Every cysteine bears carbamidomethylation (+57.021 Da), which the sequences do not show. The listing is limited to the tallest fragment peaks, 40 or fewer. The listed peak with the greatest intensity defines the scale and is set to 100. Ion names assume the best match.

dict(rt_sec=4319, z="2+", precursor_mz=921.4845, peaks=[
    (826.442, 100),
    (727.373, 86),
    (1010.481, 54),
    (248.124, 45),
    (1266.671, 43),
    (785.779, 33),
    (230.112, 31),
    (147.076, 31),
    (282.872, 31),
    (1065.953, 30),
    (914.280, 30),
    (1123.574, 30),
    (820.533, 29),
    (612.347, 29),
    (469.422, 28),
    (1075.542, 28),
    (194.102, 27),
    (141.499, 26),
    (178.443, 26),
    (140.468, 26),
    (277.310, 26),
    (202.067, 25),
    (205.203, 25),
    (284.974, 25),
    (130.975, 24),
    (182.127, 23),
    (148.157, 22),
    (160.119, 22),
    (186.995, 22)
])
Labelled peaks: 147.076 [y1] | 248.124 [y2] | 612.347 [b6] | 727.373 [b7] | 826.442 [b8] | 1266.671 [b12] | 230.112 [y2-H2O]
Call: VALRGDDVPLTEQTVTQ (fairly confident, 90%)
Modifications: none
Elemental formula: C78H132N22O29
Monoisotopic mass: 1840.9531 Da
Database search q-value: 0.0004
Cleavage: one end was not made by the enzyme

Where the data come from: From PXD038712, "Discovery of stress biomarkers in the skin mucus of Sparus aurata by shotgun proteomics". Source organism: Sparus aurata. Sample conditions: material: skin mucus; treatment: hypoxia. The peptides come from proteins digested with trypsin. Acquisition instrument: Q Exactive.